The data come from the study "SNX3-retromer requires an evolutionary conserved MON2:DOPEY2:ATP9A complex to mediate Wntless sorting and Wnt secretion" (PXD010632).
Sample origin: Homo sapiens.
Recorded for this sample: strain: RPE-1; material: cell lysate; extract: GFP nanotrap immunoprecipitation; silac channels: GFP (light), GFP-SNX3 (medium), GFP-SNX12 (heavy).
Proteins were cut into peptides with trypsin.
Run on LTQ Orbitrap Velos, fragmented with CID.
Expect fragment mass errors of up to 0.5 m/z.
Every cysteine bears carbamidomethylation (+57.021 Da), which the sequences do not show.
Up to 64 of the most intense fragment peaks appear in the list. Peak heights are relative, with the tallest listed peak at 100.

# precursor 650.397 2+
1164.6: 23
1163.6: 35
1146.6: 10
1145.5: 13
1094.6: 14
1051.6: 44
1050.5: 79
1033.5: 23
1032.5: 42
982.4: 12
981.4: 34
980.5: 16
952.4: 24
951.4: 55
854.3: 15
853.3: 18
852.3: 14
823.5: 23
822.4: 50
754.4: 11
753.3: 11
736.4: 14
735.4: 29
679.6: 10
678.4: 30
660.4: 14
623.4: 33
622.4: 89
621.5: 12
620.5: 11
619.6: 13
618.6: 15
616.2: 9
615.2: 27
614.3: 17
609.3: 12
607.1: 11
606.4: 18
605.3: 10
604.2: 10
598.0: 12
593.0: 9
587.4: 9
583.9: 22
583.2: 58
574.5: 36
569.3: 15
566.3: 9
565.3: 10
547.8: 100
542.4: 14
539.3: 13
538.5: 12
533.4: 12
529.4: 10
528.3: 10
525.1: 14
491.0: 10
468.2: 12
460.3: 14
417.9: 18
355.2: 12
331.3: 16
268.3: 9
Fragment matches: 268.3 y(2) +IK(+8); 622.4 y(5) +PQE; 735.4 y(6) +L; 822.4 y(7) +S; 951.4 y(8) +E; 1050.5 y(9) +V; 1163.6 y(10) +L; 565.3 b(5); 678.4 b(6) +L; 1032.5 b(9) +PQE; 1145.5 b(10) +I; 331.3 b(3)-H2O; 460.3 b(4)-H2O; 660.4 b(6)-H2O; 623.4 y(5) isotope; 679.6 b(6) isotope; 736.4 y(6) isotope; 823.5 y(7) isotope; 952.4 y(8) isotope; 1033.5 b(9) isotope; 1051.6 y(9) isotope; 1164.6 y(10) isotope
Assignment: K(+8)LVESLPQEIK(+8) (confidence 99%)
Modified residues: a heavy SILAC label on K1 and a heavy SILAC label on K11 | Calculated monoisotopic mass: 1298.7781 Da | Bonds covered: 8 of 10 | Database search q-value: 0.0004 | Source protein: Large ribosomal subunit protein bL12m (MRPL12, P52815)